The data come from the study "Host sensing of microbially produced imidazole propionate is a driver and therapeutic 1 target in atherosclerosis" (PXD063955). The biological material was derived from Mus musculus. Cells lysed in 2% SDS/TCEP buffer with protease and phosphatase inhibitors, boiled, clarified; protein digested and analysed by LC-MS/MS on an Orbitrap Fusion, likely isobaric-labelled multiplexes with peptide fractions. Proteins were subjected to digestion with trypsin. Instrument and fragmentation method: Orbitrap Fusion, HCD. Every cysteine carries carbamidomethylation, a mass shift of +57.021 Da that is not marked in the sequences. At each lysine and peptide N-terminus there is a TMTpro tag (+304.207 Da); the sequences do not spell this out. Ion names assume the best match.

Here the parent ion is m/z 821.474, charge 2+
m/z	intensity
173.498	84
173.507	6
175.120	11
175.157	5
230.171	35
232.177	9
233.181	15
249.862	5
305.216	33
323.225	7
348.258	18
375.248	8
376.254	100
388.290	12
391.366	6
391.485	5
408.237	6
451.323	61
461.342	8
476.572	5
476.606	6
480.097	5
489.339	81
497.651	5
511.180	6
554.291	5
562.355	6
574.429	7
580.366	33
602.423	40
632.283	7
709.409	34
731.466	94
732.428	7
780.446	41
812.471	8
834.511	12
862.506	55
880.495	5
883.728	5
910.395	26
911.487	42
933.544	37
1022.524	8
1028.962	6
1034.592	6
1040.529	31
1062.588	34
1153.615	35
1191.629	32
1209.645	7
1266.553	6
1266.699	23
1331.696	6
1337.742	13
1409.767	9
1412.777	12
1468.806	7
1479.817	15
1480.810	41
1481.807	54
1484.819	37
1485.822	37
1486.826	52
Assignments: 451.323: y1 +K; 580.366: y2 +E; 709.409: y3 +E; 780.446: y4 +A; 911.487: y5 +M; 1040.529: y6 +E; 1153.615: y7 +L; 1266.699: y8 +L; 376.254: b1 +A; 489.339: b2 +L; 602.423: b3 +L; 731.466: b4 +E; 862.506: b5 +M; 933.544: b6 +A; 1062.588: b7 +E; 1191.629: b8 +E; 562.355: y2-H2O; 1022.524: y6-H2O; 348.258: a1; 461.342: a2; 574.429: a3; 834.511: a5; 1034.592: a7; 812.471: precursor-H2O²⁺; 305.216: intact tag
Peptide: ALLEMAEEK
Confidence: very strong
PTMs: only the fixed ones
Molecular formula: C60[13C]14H126N12[15N]4O22S
Intensity explained: 59%
Cleavages seen: 8 of 8
Protein: Alpha-taxilin (Txlna, Q6PAM1)
Position in protein: 442-450
Precursor neutral mass: 1640.933 Da